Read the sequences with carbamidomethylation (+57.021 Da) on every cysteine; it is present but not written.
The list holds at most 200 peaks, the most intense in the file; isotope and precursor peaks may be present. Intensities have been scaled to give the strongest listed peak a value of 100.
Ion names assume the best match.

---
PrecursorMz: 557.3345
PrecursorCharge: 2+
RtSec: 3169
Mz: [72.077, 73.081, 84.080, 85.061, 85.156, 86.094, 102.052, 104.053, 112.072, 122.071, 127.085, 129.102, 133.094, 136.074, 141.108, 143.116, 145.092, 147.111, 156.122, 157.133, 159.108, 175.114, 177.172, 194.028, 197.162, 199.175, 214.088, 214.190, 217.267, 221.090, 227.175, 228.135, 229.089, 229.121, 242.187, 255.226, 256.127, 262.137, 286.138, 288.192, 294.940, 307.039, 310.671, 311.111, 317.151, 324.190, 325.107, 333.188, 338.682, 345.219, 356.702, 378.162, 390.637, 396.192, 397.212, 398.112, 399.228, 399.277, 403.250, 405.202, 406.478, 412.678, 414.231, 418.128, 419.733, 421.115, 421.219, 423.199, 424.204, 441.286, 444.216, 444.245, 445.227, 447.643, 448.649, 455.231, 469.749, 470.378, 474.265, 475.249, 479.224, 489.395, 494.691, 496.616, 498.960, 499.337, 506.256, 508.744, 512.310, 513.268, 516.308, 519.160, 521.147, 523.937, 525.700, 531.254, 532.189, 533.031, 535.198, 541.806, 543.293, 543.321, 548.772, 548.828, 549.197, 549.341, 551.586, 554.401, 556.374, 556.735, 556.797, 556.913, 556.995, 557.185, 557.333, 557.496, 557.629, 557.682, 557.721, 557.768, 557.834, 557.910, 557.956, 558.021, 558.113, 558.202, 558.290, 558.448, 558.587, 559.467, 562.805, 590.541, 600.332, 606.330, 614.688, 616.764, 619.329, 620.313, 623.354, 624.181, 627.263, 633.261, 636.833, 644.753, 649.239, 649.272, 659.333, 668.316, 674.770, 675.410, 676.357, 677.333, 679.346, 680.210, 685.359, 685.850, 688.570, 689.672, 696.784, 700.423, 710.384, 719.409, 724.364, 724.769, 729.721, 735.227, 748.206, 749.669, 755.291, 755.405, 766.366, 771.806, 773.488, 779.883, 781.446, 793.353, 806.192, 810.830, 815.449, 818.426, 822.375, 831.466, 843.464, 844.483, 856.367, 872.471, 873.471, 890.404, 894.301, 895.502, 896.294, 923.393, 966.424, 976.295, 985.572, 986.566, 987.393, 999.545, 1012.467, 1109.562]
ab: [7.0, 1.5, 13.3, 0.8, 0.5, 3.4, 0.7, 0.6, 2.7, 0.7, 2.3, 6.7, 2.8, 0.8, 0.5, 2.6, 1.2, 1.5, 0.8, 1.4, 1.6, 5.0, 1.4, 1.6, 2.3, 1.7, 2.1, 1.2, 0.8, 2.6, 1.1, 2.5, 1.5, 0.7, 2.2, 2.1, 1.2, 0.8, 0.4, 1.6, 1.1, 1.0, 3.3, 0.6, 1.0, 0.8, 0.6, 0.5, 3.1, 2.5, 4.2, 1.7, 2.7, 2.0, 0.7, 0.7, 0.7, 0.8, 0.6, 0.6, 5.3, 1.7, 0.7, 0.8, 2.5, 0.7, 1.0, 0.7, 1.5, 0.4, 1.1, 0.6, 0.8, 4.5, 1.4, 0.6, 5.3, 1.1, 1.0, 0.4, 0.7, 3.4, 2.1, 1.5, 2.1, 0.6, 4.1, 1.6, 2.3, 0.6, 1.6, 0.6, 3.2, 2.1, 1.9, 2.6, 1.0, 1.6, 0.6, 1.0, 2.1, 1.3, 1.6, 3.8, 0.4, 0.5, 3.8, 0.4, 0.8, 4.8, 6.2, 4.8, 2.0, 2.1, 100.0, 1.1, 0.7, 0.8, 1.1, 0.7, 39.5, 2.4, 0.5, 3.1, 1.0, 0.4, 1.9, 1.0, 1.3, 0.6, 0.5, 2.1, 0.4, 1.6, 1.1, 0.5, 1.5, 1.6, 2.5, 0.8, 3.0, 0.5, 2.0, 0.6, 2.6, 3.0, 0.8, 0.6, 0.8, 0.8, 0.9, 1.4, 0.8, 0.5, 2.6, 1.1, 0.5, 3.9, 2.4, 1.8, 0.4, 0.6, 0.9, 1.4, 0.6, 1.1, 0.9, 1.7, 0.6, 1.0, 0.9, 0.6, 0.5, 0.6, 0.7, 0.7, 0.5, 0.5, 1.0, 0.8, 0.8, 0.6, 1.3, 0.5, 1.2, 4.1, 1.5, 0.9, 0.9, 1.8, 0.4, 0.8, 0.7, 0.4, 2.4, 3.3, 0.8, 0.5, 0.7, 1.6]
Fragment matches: 175.114 = y1+ +R, 345.219 = y3+ +VA, 474.265 = y4+ +E, 700.423 = y6+ +LL, 815.449 = y7+ +D, 872.471 = y8+ +G, 985.572 = y9+ +L, 242.187 = b2+ +KL, 414.231 = b4+ +GD, 399.228 = y7-H2O++, 214.190 = a2+, 548.828 = p-NH3++, 72.077 = imm. V, 84.080 = imm. K-NH3, 86.094 = imm. L/I, 102.052 = imm. E, 73.081 = imm. V 13C, 873.471 = y8+ 13C
Candidate peptides:
* KLGDLLEVAR - probable, 90%
Mods: none
Calculated mass: 1112.6554 Da
Error: -0.8 ppm
Cleavages seen: 7 of 9
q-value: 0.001
Protein match: Aldo-keto reductase family 4 member C10 (L484_016980, W9QG57)
Precursor neutral mass: 1112.654 Da
Residues the ladder does not order: V8-A9

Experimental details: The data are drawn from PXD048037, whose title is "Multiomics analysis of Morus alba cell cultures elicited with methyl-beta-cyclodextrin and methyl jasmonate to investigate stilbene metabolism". Sample: Morus alba. Conditions of this sample: material: suspension culture cells; extract: total protein, phenol extraction, tryptic digest. The digest was prepared with trypsin. Instrument: 6550 iFunnel Q-TOF LC/MS (fragmentation by CID).